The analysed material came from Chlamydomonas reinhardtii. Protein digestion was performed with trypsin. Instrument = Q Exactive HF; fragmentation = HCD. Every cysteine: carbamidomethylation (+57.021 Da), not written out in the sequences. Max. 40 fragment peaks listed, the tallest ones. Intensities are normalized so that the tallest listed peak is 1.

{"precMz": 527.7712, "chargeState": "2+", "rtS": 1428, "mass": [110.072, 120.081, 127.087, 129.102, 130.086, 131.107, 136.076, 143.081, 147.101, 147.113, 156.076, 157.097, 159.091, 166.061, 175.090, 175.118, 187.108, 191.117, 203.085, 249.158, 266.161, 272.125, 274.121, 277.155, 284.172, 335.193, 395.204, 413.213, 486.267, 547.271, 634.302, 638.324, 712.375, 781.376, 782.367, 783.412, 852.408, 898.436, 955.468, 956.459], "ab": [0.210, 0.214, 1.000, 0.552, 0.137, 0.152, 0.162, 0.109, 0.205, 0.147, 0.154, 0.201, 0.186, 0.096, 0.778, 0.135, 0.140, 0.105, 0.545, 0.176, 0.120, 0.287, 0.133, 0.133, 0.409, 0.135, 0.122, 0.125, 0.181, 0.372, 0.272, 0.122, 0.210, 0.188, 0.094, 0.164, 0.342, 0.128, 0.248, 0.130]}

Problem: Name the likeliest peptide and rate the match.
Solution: VGDAWLEHK
Certainty: high

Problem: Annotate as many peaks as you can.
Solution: y1 at 147.113; y2 at 284.172; y3 at 413.213; y5 at 712.375; y6 at 783.412; y7 at 898.436; y8 at 955.468; b2 at 157.097; b3 at 272.125; y1-NH3 at 130.086; y2-H2O at 266.161; y3-H2O at 395.204; a2 at 129.102; immonium H at 110.072; immonium W at 159.091
Another precursor seems to contribute: AMAFSPDSTK, charge 2, m/z 527.75; its peaks: b2 at 203.085; b3 at 274.121; y3 at 335.193; y5 at 547.271; y6 at 634.302; y7 at 781.376; y8 at 852.408